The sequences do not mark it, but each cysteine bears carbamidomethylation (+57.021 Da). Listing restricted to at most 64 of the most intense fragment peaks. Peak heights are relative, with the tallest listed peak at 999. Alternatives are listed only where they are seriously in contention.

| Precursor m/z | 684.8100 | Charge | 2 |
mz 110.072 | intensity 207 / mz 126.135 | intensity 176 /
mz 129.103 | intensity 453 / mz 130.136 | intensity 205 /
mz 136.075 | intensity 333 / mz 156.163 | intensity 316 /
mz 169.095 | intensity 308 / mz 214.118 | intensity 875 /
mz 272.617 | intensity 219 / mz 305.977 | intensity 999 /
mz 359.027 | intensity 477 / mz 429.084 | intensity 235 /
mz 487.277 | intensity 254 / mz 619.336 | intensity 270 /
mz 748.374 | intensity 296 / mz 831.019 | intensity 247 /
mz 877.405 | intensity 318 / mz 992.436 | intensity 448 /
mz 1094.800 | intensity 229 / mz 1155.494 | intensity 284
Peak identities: 619.336 [y4+] | 748.374 [y5+] | 877.405 [y6+] | 992.436 [y7+] | 1155.494 [y8+] | 214.118 [b2+] | 129.103 [y1-H2O+] | 487.277 [y3-H2O+] | 136.075 [imm Y]
Candidate sequences: {"VNYDEENW[+15.9949]RK": "favoured, 70%"}
Precursor neutral mass: 1367.605 Da

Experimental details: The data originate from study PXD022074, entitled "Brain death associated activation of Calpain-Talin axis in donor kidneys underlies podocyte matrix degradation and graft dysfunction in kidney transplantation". Species: Homo sapiens. Recorded for this sample: run type: fraction series; material: kidney cortex biopsy, pooled; fraction: gel slice 06. The sample was digested using trypsin. The peptides were measured on Q Exactive HF.